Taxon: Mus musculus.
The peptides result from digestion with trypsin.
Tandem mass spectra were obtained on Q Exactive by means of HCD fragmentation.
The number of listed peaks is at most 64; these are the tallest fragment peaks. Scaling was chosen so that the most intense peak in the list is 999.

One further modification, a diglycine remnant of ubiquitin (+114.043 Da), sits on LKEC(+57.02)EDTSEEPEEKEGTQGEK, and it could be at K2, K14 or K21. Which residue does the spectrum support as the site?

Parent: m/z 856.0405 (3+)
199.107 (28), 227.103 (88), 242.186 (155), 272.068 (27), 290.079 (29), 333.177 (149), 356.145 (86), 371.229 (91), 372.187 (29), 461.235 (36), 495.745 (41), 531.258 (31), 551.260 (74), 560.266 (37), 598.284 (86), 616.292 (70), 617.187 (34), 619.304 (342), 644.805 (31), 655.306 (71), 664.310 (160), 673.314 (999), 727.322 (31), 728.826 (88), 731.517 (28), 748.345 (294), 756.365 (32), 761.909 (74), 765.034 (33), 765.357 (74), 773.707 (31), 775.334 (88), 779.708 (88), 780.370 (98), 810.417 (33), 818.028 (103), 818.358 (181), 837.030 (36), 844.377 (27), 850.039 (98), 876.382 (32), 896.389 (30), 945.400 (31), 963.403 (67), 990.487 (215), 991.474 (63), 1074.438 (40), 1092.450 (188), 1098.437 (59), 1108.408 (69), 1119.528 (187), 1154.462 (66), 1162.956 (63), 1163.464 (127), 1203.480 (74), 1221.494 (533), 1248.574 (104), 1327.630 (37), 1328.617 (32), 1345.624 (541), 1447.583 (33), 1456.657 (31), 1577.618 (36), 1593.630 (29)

Site assignment: K14 (LKEC(+57.02)EDTSEEPEEK(+114.04)EGTQGEK). It is K14, and not K21, that fits y3 at 333.177, y6 at 619.304 and y7 at 748.345. Compatible with y11^2+ at 673.314, b10 at 1221.494 and y11 at 1345.624: K14. Not compatible: K2.

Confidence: very high
Annotation:
* 333.18 = y3 +GEK
* 461.24 = y4 +Q
* 619.30 = y6 +GT
* 748.35 = y7 +E
* 990.49 = y8 +K(+114.04)
* 495.75 = y8^2+
* 1119.53 = y9 +E
* 560.27 = y9^2+
* 1248.57 = y10 +E
* 1345.62 = y11 +P
* 673.31 = y11^2+
* 896.39 = y15^2+
* 1098.44 = y18^2+ +C(+57.02)ED
* 1162.96 = y19^2+ +E
* 242.19 = b2 +LK
* 371.23 = b3 +E
* 531.26 = b4 +C(+57.02)
* 775.33 = b6 +ED
* 876.38 = b7 +T
* 963.40 = b8 +S
* 1092.45 = b9 +E
* 1221.49 = b10 +E
* 1447.58 = b12 +PE
* 551.26 = y9-H2O^2+
* 664.31 = y11-H2O^2+
* 1456.66 = y12-H2O
* 728.83 = y12-H2O^2+
* 1154.46 = y19-NH3^2+
* 945.40 = b8-H2O
* 1074.44 = b9-H2O
* 1203.48 = b10-H2O
* 850.04 = p-H2O^3+
* 199.11 = int. EP-CO
* 227.10 = int. EP
* 272.07 = int. EC(+57.02)-H2O
* 290.08 = int. EC(+57.02)
* 356.15 = int. EEP
* 372.19 = int. EK(+114.04)
* 598.28 = int. PEEK(+114.04)
* 727.32 = int. PEEK(+114.04)E
* 1163.46 = y19^2+ 13C